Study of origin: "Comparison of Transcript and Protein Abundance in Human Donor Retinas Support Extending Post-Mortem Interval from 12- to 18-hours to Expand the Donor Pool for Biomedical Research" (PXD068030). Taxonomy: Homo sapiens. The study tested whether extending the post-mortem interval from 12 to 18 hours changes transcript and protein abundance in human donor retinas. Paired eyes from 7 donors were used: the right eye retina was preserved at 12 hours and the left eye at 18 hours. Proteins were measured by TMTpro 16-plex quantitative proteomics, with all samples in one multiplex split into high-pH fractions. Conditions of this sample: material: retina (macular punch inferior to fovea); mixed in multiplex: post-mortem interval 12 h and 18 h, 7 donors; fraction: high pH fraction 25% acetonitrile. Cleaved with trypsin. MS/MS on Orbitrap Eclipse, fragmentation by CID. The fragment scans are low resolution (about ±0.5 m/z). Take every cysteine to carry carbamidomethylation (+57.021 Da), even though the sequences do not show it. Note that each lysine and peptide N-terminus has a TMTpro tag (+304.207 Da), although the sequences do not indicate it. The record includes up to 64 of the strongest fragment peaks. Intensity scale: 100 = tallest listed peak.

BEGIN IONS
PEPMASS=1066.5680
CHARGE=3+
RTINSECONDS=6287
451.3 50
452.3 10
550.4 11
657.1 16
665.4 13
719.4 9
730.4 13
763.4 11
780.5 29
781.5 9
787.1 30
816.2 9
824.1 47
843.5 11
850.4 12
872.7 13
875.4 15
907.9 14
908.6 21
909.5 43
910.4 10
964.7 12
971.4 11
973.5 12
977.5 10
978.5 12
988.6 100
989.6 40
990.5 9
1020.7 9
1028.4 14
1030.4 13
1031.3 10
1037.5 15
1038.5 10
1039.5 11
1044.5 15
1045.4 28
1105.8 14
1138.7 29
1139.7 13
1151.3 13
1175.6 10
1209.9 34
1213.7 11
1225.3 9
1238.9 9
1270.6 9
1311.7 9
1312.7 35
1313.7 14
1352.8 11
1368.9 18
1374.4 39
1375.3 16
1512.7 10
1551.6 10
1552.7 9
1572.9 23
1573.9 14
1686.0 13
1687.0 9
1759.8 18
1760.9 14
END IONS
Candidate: ALEQELPGAVFILCDVTQEDDVK
Certainty: near certain, 99%
Mods: only the fixed ones; Calculated monoisotopic mass: 3196.6823 Da; Intensity explained: 62%; Cleavages seen: 16 of 22; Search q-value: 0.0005; Protein match: L-fucose dehydrogenase (HSD17B14, Q9BPX1); Residues: 48-70; Measured neutral mass: 3196.682 Da
Peak assignments: b6 988.6, y1 451.3, y5 909.5, b6 isotope 989.6, b22^2 1374.4, b10 1312.7, b19^2 1209.9, b12^2 787.1, y7 1138.7, y4 780.5, b12 1572.9, y6 1037.5, b5 875.4, y17^2 1105.8, y15^2 1028.4, b12 isotope 1573.9, b10 isotope 1313.7, b11^2 730.4, y7 isotope 1139.7, b13 1686.0, y3 665.4, y2 550.4, y4-NH3 763.4, b9 1213.7, y9 1352.8, b13^2 843.5, y10 1512.7, y6 isotope 1038.5, y1 isotope 452.3, y5 isotope 910.4, b13 isotope 1687.0, y4 isotope 781.5